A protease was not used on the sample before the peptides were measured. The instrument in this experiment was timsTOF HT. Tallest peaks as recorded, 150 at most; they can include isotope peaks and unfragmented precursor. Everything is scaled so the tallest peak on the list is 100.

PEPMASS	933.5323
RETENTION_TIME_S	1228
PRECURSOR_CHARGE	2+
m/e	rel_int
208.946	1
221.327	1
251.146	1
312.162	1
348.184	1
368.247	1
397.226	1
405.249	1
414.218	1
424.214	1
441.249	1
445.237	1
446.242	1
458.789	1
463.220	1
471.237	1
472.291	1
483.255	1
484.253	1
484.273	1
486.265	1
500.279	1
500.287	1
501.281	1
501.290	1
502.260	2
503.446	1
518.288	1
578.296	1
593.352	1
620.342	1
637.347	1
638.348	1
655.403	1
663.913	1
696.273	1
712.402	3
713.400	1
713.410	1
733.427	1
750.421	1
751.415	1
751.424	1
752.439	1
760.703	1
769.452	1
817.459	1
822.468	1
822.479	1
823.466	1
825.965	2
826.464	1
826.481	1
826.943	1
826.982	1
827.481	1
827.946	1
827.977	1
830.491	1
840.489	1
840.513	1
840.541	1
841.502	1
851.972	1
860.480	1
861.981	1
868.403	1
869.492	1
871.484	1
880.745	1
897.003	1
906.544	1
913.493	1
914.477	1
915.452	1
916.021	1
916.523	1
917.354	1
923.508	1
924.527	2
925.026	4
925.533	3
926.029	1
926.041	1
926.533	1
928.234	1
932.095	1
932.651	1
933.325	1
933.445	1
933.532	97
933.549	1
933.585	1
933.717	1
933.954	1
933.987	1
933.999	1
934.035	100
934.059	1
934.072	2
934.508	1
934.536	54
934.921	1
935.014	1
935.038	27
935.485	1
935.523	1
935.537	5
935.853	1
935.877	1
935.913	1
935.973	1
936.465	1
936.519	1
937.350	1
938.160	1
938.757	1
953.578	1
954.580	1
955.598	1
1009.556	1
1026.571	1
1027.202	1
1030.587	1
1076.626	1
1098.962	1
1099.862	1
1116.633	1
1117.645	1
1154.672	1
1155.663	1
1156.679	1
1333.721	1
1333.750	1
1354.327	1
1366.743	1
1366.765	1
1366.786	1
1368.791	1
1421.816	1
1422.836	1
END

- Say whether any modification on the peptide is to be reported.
  Nope.

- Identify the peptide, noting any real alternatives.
  - SKNGIHLYLKPLGPGSGK (confident, 99%)

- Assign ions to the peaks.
  p^2 (933.53), p-NH3^2 (925.03), y8 (712.40), p-NH3^2+i (925.53), p-H2O^2 (924.53), y6 (502.26), y16^2 (825.97), b7 (750.42), y8+i (713.40), b6 (637.35), b7+i (751.42), y5 (445.24), y9 (840.49), y10 (953.58), b10 (1154.67), y9-NH3 (823.47), p-NH3^2+2i (926.03), b9-NH3 (1009.56), p-NH3^2+3i (926.53), b9 (1026.57), p-NH3^2+2i (926.04), int(YLK) (405.25), y6-H2O (484.25), y8+i (713.41), b17-NH3^2 (851.97), b17^2 (860.48), b6+i (638.35), y5+i (446.24), b5 (500.28), b3-H2O (312.16), y16^2+i (826.46), y10+i (954.58), y11 (1116.63), y16-NH3^2 (817.46), y9-H2O (822.48), b8 (913.49), y13 (1366.79), b5-NH3 (483.26), b14-NH3^2 (751.42), y11+i (1117.65), y4 (348.18), b13 (1421.82)

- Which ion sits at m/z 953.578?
  The peak at m/z 953.578 is the ion y10, which here means the last 10 residues (LKPLGPGSGK), charge 1+.

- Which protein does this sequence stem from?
  Cytochrome P450 4B1 (Cyp4b1, Q64462), residues 494 to 511.